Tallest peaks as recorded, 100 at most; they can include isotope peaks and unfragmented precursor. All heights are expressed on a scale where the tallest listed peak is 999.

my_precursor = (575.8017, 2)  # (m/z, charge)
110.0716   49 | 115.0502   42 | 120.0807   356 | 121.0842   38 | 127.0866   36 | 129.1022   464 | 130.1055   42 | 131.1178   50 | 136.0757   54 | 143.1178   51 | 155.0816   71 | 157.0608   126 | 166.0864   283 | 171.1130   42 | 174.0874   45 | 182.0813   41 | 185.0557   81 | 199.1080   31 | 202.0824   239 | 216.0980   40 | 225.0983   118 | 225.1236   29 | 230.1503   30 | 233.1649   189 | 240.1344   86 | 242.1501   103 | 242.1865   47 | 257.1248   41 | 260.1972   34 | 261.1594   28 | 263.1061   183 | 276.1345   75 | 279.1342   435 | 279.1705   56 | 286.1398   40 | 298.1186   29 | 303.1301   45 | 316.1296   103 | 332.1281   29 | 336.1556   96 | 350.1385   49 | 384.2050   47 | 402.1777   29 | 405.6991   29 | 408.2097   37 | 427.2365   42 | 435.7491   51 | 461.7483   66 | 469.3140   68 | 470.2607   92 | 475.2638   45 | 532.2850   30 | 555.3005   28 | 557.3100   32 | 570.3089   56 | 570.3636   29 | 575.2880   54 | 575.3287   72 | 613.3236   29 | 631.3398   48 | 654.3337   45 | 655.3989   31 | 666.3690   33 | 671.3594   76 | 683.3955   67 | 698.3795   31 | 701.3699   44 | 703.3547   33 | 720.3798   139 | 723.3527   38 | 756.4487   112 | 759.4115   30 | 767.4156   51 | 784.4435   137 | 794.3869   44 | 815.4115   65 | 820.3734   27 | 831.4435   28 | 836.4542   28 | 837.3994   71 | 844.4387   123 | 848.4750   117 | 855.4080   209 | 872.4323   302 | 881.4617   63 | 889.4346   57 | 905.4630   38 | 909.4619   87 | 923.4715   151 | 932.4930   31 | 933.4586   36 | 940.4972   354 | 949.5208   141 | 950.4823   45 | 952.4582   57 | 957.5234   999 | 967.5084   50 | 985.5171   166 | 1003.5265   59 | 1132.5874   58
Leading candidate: SNTKRNNGLF (confidence 0.99)
Modifications: none; Chemical formula: C48H79N17O16; Error: -0.2 ppm; Bond coverage: 8 of 9; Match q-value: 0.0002; Protein: ATPase family AAA domain-containing protein 3 (atad-3, Q20748); Position in protein: 333-342; Termini: one end was not made by the enzyme
Explained peaks:
m/z 957.52: a9
m/z 120.08: F immonium
m/z 872.43: b8
m/z 166.09: y1
m/z 202.08: b2
m/z 855.41: b8-NH3
m/z 985.52: b9
m/z 949.52: y8
m/z 720.38: y6
m/z 844.44: a8
m/z 848.48: y7
m/z 185.06: b2-NH3
m/z 815.41: b7
m/z 279.17: y2
m/z 967.51: b9-H2O
m/z 475.26: y8++
m/z 303.13: b3
m/z 174.09: a2
m/z 701.37: b6
m/z 121.08: F immonium isotope
m/z 408.21: b7++
m/z 703.35: y6-NH3
m/z 932.49: y8-NH3
m/z 532.29: y9++
m/z 831.44: y7-NH3
m/z 261.16: y2-H2O

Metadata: The sample was taken from Caenorhabditis elegans. Experimental condition: strain: syp-4::ha(ie29); gfp::cosa-1(meIs8); genotype: HA-tagged SYP-4, GFP-tagged COSA-1; material: meiotic nuclei from germline; time: young adult (48 hours after L1); medium: peptone-enriched nematode growth medium with E. coli OP50; treatment: bait: anti-HA antibody (SYP-4::HA); extract: anti-HA immunoprecipitation, in-gel digestion. The peptides result from digestion with chymotrypsin.